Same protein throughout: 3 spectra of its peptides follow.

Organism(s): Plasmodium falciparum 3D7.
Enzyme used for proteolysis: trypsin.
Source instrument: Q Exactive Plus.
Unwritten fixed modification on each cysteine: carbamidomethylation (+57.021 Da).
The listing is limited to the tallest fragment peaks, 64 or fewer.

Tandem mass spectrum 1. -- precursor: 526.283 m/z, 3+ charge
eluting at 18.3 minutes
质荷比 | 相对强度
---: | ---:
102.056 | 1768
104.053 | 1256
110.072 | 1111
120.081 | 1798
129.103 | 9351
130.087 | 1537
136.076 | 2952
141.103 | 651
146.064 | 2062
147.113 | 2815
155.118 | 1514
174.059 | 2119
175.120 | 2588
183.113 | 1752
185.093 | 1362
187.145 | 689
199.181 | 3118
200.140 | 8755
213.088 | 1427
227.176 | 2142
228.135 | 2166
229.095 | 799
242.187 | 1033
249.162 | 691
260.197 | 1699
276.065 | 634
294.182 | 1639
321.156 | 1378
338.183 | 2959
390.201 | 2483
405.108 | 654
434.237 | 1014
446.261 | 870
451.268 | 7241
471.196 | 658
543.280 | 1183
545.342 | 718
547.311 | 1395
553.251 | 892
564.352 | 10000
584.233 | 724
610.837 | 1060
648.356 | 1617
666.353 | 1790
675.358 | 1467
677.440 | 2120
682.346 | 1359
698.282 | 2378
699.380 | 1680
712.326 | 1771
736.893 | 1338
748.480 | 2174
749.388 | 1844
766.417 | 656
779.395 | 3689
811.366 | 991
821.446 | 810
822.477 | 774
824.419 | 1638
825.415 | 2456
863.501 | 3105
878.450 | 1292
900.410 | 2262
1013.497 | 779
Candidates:
- NLENDKDAIIIYR (confidence 99%)
Ions assigned: 175.120 y_1 | 338.183 y_2 | 451.268 y_3 | 564.352 y_4 | 677.440 y_5 | 748.480 y_6 | 863.501 y_7 | 610.837 y_10²⁺ | 675.358 y_11²⁺ | 228.135 b_2 | 900.410 b_8 | 1013.497 b_9 | 321.156 y_2-NH3 | 434.237 y_3-NH3 | 666.353 y_11-H2O²⁺ | 811.366 b_7-H2O | 200.140 a_2 | 199.181 internal-II-CO | 227.176 internal-II | 102.056 immonium E | 136.076 immonium Y

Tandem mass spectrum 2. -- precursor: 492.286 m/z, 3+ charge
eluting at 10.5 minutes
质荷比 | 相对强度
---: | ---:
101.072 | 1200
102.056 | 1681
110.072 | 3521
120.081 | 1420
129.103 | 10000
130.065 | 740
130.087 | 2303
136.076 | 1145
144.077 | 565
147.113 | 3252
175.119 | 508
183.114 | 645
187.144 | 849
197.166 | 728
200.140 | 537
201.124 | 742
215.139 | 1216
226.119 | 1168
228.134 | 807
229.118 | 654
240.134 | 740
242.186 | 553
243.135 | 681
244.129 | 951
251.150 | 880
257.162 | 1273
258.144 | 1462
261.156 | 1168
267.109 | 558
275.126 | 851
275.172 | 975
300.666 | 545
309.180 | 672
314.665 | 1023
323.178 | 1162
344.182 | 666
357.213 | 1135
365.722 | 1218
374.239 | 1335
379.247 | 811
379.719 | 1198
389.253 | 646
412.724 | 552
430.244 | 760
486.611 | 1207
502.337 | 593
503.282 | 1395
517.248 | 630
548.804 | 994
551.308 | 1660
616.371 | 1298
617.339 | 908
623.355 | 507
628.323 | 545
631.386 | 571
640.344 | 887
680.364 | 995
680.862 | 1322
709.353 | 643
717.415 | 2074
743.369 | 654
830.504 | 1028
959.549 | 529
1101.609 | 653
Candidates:
- KLHHELTLEVQK (confidence 99%)
Ions assigned: 147.113 y_1 | 275.172 y_2 | 374.239 y_3 | 503.282 y_4 | 616.371 y_5 | 717.415 y_6 | 830.504 y_7 | 959.549 y_8 | 548.804 y_9²⁺ | 617.339 y_10²⁺ | 242.186 b_2 | 379.247 b_3 | 323.178 b_5²⁺ | 379.719 b_6²⁺ | 430.244 b_7²⁺ | 1101.609 b_9 | 551.308 b_9²⁺ | 129.103 y_1-H2O | 130.087 y_1-NH3 | 257.162 y_2-H2O | 258.144 y_2-NH3 | 357.213 y_3-NH3 | 628.323 b_5-NH3 | 314.665 b_5-NH3²⁺ | 486.611 precursor-NH3³⁺ | 187.144 internal-LT-CO | 200.140 internal-VQ-CO | 201.124 internal-EV-CO | 215.139 internal-LT | 228.134 internal-VQ | 229.118 internal-EV | 243.135 internal-EL | 251.150 internal-LH | 267.109 internal-HE | 275.126 internal-HH | 344.182 internal-ELT | 101.072 immonium Q | 102.056 immonium E | 110.072 immonium H

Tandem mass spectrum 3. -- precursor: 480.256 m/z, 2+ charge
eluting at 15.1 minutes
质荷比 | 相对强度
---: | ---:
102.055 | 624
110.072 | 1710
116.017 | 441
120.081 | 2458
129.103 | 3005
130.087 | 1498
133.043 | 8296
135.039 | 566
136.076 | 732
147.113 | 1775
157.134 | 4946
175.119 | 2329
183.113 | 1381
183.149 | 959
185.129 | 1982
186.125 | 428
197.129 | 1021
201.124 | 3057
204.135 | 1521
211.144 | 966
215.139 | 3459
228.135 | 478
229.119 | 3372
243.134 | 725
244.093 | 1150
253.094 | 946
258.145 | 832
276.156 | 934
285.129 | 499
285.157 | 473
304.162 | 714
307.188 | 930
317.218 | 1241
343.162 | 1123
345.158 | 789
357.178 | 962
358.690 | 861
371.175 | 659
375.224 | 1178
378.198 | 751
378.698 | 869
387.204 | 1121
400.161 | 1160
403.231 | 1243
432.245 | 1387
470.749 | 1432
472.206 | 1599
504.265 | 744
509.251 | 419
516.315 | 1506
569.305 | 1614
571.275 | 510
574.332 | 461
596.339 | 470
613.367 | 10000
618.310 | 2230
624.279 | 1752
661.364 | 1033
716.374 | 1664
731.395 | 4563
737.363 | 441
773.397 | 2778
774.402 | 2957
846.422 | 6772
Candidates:
- IDINEVEK (confidence 99%)
Ions assigned: 147.113 y_1 | 276.156 y_2 | 375.224 y_3 | 504.265 y_4 | 618.310 y_5 | 731.395 y_6 | 846.422 y_7 | 229.119 b_2 | 129.103 y_1-H2O | 130.087 y_1-NH3 | 258.145 y_2-H2O | 201.124 a_2 | 343.162 internal-DIN | 357.178 internal-INE | 472.206 internal-DINE | 102.055 immonium E
Probably mixed in: ELFHDLGK, charge 2, m/z 479.75; its peaks: 204.135 y_2 | 243.134 b_2 | 317.218 y_3 | 432.245 y_4 | 569.305 y_5 | 716.374 y_6

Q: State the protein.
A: 26S proteasome regulatory subunit RPN9, putative (PF3D7_1030500, Q8IJA0).

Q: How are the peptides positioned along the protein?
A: KLHHELTLEVQK (44-55), NLENDKDAIIIYR (113-125), IDINEVEK (318-325).

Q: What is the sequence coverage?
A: covered=33; length=393 residues; coverage=8%